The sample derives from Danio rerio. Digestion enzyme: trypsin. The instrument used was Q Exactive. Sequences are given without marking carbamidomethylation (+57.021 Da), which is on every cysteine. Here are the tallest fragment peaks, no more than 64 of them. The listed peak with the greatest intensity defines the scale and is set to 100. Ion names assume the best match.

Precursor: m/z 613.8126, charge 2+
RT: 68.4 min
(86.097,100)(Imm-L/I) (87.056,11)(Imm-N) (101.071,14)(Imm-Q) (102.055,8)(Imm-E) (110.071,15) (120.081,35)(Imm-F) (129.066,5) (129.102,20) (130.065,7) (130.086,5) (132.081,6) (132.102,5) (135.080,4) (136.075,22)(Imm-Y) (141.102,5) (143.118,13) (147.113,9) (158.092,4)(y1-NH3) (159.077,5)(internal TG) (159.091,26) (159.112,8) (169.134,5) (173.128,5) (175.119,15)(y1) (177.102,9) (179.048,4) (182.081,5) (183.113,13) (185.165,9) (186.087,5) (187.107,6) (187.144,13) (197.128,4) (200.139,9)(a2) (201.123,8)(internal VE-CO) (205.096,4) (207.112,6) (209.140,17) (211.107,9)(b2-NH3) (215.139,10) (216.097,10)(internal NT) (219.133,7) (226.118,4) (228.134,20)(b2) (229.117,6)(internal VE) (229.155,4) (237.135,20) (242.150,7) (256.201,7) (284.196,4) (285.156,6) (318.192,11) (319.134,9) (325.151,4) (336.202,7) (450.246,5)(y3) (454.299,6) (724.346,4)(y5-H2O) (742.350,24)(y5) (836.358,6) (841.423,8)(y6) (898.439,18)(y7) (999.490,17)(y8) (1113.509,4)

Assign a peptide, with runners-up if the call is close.
LNTGVEYQFR (0.99)

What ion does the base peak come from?
m/z 86.097: Imm-L/I, the immonium ion of leucine or isoleucine.

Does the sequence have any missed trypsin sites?
The peptide contains none.